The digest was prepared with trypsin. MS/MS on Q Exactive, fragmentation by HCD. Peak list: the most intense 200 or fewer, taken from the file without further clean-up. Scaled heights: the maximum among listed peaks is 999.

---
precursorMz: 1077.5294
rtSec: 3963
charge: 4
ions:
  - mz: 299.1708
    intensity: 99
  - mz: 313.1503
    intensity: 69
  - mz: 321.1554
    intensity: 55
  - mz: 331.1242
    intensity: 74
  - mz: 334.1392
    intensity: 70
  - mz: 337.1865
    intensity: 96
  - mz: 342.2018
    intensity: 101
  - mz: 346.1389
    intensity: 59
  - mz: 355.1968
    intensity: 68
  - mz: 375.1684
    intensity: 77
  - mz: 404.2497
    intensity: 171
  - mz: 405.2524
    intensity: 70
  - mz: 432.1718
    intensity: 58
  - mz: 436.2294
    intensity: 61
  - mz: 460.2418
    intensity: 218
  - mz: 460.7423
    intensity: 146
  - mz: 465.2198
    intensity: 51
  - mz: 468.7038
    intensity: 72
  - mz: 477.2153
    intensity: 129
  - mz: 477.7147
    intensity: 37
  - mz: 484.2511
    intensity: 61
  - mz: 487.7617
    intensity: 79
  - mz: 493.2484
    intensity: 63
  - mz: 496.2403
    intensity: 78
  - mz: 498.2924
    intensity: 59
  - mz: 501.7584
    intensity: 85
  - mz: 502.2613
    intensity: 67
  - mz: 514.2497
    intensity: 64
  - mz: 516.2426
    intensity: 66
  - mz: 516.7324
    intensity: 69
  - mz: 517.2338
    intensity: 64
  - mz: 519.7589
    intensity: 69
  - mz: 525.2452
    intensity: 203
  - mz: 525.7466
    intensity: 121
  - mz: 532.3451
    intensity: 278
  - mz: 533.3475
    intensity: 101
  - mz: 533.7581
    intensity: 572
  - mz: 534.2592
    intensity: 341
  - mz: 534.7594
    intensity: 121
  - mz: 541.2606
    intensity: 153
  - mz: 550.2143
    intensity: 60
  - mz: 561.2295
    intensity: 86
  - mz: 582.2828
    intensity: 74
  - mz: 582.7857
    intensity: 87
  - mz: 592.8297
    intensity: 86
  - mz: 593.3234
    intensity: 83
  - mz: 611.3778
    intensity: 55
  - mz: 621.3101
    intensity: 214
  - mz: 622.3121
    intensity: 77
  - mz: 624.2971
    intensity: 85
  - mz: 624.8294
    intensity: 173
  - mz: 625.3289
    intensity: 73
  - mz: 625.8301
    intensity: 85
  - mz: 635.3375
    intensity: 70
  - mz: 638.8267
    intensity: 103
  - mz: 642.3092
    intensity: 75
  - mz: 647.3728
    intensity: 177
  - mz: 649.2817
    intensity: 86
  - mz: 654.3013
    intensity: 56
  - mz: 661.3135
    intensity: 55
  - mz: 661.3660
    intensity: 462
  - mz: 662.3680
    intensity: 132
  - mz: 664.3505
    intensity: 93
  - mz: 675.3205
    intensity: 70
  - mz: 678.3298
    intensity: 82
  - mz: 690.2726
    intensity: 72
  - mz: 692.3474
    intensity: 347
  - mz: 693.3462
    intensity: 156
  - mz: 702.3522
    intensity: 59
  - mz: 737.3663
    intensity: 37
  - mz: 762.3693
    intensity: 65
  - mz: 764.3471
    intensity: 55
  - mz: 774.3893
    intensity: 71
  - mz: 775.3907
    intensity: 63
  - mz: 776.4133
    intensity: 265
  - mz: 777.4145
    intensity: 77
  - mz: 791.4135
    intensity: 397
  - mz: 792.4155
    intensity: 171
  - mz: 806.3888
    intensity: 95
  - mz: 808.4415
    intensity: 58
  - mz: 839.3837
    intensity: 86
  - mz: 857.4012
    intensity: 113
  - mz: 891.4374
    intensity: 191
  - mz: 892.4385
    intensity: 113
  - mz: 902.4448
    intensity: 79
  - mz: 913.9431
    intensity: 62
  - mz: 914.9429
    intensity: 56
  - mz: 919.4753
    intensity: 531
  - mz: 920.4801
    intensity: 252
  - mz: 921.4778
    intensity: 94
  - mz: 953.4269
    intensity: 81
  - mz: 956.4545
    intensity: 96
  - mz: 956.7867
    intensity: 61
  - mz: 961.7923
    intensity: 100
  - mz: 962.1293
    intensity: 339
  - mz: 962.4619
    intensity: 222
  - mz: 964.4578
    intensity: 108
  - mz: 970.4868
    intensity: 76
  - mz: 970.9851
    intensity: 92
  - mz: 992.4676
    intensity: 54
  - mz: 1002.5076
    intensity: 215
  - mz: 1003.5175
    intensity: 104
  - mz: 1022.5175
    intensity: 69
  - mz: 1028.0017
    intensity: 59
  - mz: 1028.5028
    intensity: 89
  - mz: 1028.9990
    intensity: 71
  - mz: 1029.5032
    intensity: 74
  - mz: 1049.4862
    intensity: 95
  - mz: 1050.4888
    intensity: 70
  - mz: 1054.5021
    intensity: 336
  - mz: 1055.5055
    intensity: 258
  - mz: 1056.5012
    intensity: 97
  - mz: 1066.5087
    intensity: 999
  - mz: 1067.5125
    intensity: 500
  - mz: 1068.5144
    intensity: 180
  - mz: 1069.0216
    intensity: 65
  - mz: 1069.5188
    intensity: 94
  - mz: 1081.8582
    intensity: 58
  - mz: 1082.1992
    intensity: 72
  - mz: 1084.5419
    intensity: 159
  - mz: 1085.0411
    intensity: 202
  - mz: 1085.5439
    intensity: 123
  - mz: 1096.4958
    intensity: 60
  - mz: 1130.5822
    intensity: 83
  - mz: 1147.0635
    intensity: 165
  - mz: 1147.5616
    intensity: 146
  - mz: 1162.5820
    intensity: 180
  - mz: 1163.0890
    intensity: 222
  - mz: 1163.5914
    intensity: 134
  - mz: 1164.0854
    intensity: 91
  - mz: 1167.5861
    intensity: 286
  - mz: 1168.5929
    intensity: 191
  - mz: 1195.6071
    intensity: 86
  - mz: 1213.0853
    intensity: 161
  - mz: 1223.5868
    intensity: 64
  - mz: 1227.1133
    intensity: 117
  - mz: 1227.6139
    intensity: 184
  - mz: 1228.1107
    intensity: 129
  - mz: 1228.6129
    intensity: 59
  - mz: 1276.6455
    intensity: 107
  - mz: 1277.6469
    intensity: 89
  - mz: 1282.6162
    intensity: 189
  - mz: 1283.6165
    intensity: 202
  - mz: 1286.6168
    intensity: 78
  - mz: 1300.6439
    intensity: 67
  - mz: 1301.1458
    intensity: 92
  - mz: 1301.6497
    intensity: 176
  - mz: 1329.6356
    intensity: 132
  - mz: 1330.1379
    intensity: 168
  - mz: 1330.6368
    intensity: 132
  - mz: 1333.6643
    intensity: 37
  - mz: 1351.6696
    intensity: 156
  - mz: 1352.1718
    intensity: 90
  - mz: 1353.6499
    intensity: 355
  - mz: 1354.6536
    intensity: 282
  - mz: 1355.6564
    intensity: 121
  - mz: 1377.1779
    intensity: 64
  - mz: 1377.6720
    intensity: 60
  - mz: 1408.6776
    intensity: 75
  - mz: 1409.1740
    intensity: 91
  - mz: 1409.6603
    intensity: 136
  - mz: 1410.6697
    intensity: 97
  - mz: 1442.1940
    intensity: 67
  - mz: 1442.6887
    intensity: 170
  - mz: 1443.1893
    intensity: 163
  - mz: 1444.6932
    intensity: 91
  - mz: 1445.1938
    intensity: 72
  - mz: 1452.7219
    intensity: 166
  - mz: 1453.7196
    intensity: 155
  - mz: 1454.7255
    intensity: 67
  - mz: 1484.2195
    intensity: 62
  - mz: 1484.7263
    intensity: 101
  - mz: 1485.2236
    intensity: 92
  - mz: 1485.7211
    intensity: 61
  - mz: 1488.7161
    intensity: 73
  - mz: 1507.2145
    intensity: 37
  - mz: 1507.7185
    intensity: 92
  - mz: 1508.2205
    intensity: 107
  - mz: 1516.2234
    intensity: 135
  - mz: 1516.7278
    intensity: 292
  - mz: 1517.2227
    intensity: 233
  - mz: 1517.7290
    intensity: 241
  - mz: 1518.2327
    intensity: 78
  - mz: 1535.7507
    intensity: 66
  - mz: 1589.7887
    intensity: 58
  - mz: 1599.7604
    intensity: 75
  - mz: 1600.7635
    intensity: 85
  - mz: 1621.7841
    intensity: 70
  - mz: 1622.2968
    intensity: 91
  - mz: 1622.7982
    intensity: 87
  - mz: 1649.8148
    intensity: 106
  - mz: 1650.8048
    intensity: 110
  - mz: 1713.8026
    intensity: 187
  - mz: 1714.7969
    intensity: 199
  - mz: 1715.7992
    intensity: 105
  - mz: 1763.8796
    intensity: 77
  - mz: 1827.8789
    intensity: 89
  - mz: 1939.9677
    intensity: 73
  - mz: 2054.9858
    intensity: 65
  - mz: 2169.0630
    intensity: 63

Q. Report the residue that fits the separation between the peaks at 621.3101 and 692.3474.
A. Gap of 71.0373 observed, consistent with residue mass 71.0371 for alanine (A).

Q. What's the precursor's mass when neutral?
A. 4306.088 Da, the result of (m/z minus 1.00728) times 4.

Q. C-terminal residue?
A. Residue: lysine (K).

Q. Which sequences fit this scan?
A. LNANAHAVQM(+15.99)PIGSADTFEGVIDLINM(+15.99)VADIYDEDKLGSK - 99%

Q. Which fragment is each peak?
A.
b10: 1066.5087
b10^2+: 533.7581
b9: 919.4753
b10 M+1: 1067.5125
b8: 791.4135
y12: 1353.6499
b7: 692.3474
b10^2+ M+1: 534.2592
y9: 1054.5021
y28^2+ M+1: 1516.7278
y10: 1167.5861
y12 M+1: 1354.6536
y5: 532.3451
y7: 776.4133
y9 M+1: 1055.5055
b9 M+1: 920.4801
y28^2+ M+3: 1517.7290
y28^2+ M+2: 1517.2227
y21^2+ M+1: 1163.0890
b9^2+: 460.2418
b10-CH4SO: 1002.5076
b6: 621.3101
b10-NH3^2+: 525.2452
y11 M+1: 1283.6165
y19^2+ M+1: 1085.0411
y15 M+1: 1714.7969
y10 M+1: 1168.5929
y8: 891.4374
y11: 1282.6162
y15: 1713.8026
y22^2+ M+1: 1227.6139
b10 M+2: 1068.5144
y21^2+: 1162.5820
y6: 647.3728
y23^2+ M+2: 1301.6497
y4: 404.2497
b8 M+1: 792.4155
y13: 1452.7219
y19^2+: 1084.5419
b7 M+1: 693.3462
y13 M+1: 1453.7196
int PIGSAD: 541.2606
b9^2+ M+1: 460.7423
y28^2+: 1516.2234
y21^2+ M+2: 1163.5914
y22^2+ M+2: 1228.1107
y19^2+ M+2: 1085.5439
b10^2+ M+2: 534.7594
y12 M+2: 1355.6564
b10-NH3^2+ M+1: 525.7466
y22^2+: 1227.1133
y8 M+1: 892.4385
y15^2+: 857.4012
y28-NH3^2+ M+1: 1508.2205
b12: 1276.6455
y15 M+2: 1715.7992
b10-CH4SO M+1: 1003.5175
b12^2+: 638.8267
int IDL: 342.2018
y28-CH4SO^2+ M+1: 1484.7263
y5 M+1: 533.3475
b3: 299.1708
y9 M+2: 1056.5012
b10-NH3: 1049.4862
b10 M+3: 1069.5188
b9 M+2: 921.4778
a7: 664.3505
y17^2+ M+1: 970.9851
y28-NH3^2+: 1507.7185
y23^2+ M+1: 1301.1458
y28-CH4SO^2+ M+2: 1485.2236
y25^2+ M+1: 1409.1740
y21^2+ M+3: 1164.0854
b12 M+1: 1277.6469
y18^2+ M+1: 1028.5028
b11^2+ M+1: 582.7857
y14 M+1: 1600.7635
y21-CH4SO^2+: 1130.5822
b9-NH3: 902.4448
int VQM(+15.99): 375.1684
b6 M+1: 622.3121
y7 M+1: 777.4145
y17^2+: 970.4868
y14: 1599.7604
y25^2+: 1408.6776
y18^2+ M+3: 1029.5032
b11^2+: 582.2828
int GSAD: 331.1242
y17: 1939.9677
b8-NH3: 774.3893
y18^2+ M+2: 1028.9990
y4 M+1: 405.2524
int FEG: 334.1392
b7-NH3: 675.3205
b10-NH3 M+1: 1050.4888
int PIGS: 355.1968
y23^2+: 1300.6439
y13 M+2: 1454.7255
y14-CH4SO: 1535.7507
y18: 2054.9858
b8-NH3 M+1: 775.3907
y16^2+: 913.9431
y28-CH4SO^2+: 1484.2195
int HAVQ: 436.2294
y28-CH4SO^2+ M+3: 1485.7211
b5: 484.2511
y18^2+: 1028.0017
y22^2+ M+3: 1228.6129
b19^2+: 992.4676
y28-H2O^2+: 1507.2145
b13: 1333.6643
b15-H2O^2+: 737.3663

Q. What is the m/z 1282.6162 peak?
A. m/z 1282.6162 is identified as y11, representing the last 11 residues (DIYDEDKLGSK), charge 1+.

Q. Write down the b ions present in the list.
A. b3, b5, b6, b7, b8, b9, b10, b11, b12, b13 and b19.

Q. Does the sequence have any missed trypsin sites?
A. 1, on the C-terminal side of K36.

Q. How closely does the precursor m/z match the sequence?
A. +2.6 ppm, based on a calculated m/z of 1077.5266.